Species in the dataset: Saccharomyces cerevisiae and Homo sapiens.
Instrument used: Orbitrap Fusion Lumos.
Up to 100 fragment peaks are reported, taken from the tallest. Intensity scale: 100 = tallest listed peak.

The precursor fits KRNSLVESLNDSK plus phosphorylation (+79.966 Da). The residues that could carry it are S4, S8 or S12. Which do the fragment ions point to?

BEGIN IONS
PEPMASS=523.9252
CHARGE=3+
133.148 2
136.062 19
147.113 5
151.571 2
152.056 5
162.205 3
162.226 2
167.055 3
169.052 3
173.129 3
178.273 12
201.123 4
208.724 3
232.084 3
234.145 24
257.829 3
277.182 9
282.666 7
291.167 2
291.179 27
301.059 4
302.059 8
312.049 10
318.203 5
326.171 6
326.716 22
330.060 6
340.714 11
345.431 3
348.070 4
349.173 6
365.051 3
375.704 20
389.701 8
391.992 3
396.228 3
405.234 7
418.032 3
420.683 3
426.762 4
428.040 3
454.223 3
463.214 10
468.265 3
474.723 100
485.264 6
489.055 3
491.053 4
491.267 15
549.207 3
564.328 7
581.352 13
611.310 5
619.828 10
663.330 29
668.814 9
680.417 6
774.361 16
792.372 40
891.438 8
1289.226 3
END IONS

Compatible with b6^2 at 389.701, y7 at 792.372 and y8 at 891.438: S4. Not compatible: S8. Localization to S4 is in line with y2 at 234.145, y4 at 463.214 and y7 at 792.372; localization to S12 is not. S4 carries the modification: KRNS(ph)LVESLNDSK.

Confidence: 0.99
Ions assigned: 147.113 (y1); 173.129 (internal SL-28); 201.123 (internal SL); 234.145 (y2); 291.179 (b5-98^2); 340.714 (b6-98^2); 349.173 (y3); 389.701 (b6^2); 405.234 (b7-98^2); 454.223 (b7^2); 463.214 (y4); 468.265 (b4-98); 491.267 (parent-98^3); 581.352 (b5-98); 619.828 (b11-98^2); 663.330 (y6); 668.814 (b11^2); 680.417 (b6-98); 774.361 (y7-18); 792.372 (y7); 891.438 (y8)